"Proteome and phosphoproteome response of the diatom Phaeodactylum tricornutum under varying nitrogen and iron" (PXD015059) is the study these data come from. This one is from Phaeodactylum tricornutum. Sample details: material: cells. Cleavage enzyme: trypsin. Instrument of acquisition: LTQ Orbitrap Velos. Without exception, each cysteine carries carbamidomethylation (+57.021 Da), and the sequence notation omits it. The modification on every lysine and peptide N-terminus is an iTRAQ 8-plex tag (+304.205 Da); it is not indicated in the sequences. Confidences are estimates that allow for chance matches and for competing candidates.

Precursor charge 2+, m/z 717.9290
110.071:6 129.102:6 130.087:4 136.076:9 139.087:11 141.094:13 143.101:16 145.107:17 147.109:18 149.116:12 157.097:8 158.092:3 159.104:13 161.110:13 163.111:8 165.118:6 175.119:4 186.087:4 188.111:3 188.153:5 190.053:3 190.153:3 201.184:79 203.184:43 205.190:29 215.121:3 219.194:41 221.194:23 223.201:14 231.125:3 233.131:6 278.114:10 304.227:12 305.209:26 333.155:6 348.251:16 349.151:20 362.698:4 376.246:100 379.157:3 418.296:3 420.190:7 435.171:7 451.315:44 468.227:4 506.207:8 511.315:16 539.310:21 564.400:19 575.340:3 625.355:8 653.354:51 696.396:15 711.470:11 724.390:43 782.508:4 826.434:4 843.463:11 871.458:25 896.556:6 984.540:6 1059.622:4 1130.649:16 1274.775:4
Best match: AYNAFLK 99%
PTMs: only the fixed ones; Elemental formula: C54[13C]14H107N15[15N]2O16; Theoretical neutral mass: 1433.8492 Da; Mass error: -4.0 ppm; Backbone bonds with an ion: 6 of 6; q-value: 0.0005; Source protein: 50S ribosomal protein L10 (PTTT1_LOCUS21733, A0A8J9X294); Protein positions: 100-106; Measured neutral mass: 1433.843 Da; Order not fixed by the main ion series: none
Peak labels:
| m/z | ion |
|---|---|
| 136.08 | immonium Y |
| 305.21 | cleaved tag |
| 333.16 | int. NAF |
| 348.25 | a1 |
| 349.15 | int. YNA |
| 376.25 | b1 |
| 451.32 | y1 |
| 511.32 | a2 |
| 539.31 | b2 |
| 564.40 | y2 |
| 625.36 | a3 |
| 653.35 | b3 |
| 696.40 | a4 |
| 711.47 | y3 |
| 724.39 | b4 |
| 782.51 | y4 |
| 843.46 | a5 |
| 871.46 | b5 |
| 896.56 | y5 |
| 984.54 | b6 |
| 1059.62 | y6 |